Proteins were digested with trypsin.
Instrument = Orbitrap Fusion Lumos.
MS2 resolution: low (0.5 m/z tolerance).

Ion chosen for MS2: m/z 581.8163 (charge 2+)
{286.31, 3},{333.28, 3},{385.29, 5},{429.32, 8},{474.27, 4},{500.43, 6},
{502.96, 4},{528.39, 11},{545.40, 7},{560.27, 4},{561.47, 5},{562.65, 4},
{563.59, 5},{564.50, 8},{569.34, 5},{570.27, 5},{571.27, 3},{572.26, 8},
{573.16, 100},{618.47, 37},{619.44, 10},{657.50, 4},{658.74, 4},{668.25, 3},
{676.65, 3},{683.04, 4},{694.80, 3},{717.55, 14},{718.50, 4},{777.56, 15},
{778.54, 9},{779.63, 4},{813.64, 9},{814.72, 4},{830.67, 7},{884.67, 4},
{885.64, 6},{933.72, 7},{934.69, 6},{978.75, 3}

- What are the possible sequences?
  QGFLVGSIEGR
Confidence: 99%

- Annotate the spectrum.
  b3 333.28; b4-NH3 429.32; y4 474.27; b5-NH3 528.39; b5 545.40; y5 561.47; precursor-H2O^2 573.16; y6 618.47; y6 isotope 619.44; y7 717.55; y7 isotope 718.50; y8-NH3 813.64; y8-NH3 isotope 814.72; y8 830.67

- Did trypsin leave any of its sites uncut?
  None were missed.